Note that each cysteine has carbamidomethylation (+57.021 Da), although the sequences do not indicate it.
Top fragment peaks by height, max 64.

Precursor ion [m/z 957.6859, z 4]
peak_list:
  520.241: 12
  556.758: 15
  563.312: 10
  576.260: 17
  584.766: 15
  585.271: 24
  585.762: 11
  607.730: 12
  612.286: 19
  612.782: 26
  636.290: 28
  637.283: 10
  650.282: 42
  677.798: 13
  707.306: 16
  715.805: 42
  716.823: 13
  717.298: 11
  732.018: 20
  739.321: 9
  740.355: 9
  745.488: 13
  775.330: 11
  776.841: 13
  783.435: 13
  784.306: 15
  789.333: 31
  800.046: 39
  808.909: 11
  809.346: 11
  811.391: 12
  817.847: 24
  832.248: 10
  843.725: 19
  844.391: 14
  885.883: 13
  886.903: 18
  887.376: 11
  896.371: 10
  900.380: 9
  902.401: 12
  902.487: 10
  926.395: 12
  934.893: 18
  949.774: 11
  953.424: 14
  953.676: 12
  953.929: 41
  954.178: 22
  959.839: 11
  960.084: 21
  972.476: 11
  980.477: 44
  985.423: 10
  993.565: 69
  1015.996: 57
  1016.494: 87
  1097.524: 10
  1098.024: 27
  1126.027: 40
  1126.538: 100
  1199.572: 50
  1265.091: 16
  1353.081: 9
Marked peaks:
ion	m/z
y7	783.435
y9 +PL	993.565
y17²⁺	980.477
y18²⁺ +A	1015.996
y19²⁺ +Y	1097.524
y19³⁺	732.018
y20²⁺ +G	1126.027
y21²⁺ +F	1199.572
y21³⁺	800.046
y22²⁺ +M	1265.091
y22³⁺	843.725
b7	740.355
b8 +A	811.391
b12²⁺	584.766
b13²⁺ +M	650.282
b14²⁺ +M	715.805
b15²⁺ +F	789.333
b16²⁺ +G	817.847
b18²⁺ +YA	934.893
b19²⁺ +T	985.423
b12-NH3²⁺	576.260
b16-NH3²⁺	809.346
b18-NH3²⁺	926.395
p-NH3⁴⁺	953.424
p-NH3⁴⁺ isotope	953.676
p-NH3⁴⁺ 2nd isotope	953.929
p-NH3⁴⁺ 3rd isotope	954.178
y18²⁺ isotope	1016.494
y20²⁺ isotope	1126.538
Proposed peptides:
1. AKPEEQGAGDQGMMFGYATNETENFMPLALDLSHK, probability 90%
Precursor mass error: -3.4 ppm | Bonds covered: 12 of 34 | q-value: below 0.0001 | Source protein: S-adenosylmethionine synthase (metK, A0AAC9GIJ6) | Protein positions: 109-143 | Observed mass: 3826.714 Da | Stretches of unproven order: A1-G7, G9-G12, N20-M26, P27-L28, A29-K35

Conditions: In terms of species, the sample is from Flavobacterium sp. F52. The sample: strain: DSM2064 (UW101); material: whole cells; medium: minimal A medium with glucose. The digesting enzyme was trypsin. Acquisition was done on Orbitrap Fusion.